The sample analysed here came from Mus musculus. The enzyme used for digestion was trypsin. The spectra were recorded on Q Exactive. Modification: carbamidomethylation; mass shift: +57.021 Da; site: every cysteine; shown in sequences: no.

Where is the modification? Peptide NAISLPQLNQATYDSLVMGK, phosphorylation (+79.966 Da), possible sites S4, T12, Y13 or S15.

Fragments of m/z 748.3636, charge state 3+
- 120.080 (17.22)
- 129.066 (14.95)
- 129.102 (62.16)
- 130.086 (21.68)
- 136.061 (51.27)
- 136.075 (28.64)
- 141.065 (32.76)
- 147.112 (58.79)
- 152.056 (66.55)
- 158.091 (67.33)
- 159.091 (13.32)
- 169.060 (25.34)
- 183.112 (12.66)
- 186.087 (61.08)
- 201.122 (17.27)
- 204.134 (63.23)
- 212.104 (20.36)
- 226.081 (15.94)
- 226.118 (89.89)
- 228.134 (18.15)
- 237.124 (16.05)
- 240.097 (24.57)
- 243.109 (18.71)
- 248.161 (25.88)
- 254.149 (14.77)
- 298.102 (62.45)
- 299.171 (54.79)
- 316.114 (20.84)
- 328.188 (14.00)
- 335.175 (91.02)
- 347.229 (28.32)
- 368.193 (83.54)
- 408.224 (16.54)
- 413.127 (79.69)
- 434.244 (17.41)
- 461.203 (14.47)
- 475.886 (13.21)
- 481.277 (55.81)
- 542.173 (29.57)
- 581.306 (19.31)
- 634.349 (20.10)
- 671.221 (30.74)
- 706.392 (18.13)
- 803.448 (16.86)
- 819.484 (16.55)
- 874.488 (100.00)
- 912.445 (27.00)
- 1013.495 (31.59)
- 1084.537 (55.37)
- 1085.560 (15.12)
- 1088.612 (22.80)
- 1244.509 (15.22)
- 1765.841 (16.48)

NAIS(ph)LPQLNQATYDSLVMGK, with S4 as the site. S4 accounts for y9 at 1013.495 and y10 at 1084.537, which T12 cannot do. Ion evidence (y8 at 912.445, y9 at 1013.495 and y10 at 1084.537) fits S4, not Y13. y8 at 912.445, y9 at 1013.495 and y10 at 1084.537 will fit S4 but will not fit S15.

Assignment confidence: 99%
Assigned peaks: y1-H2O (129.10), y1-NH3 (130.09), Y immonium (136.08), y1 (147.11), a2 (158.09), b2-NH3 (169.06), int. SL-H2O (183.11), b2 (186.09), int. SL (201.12), y2 (204.13), int. PQ (226.12), int. LN (228.13), int. NQ (243.11), b3 (299.17), y3 (335.18), b4-H3PO4 (368.19), y4 (434.24), b5-H3PO4 (481.28), int. PQLNQ (581.31), y6 (634.35), b7-H3PO4 (706.39), b8-H3PO4 (819.48), y8 (912.45), y9 (1013.50), y10 (1084.54)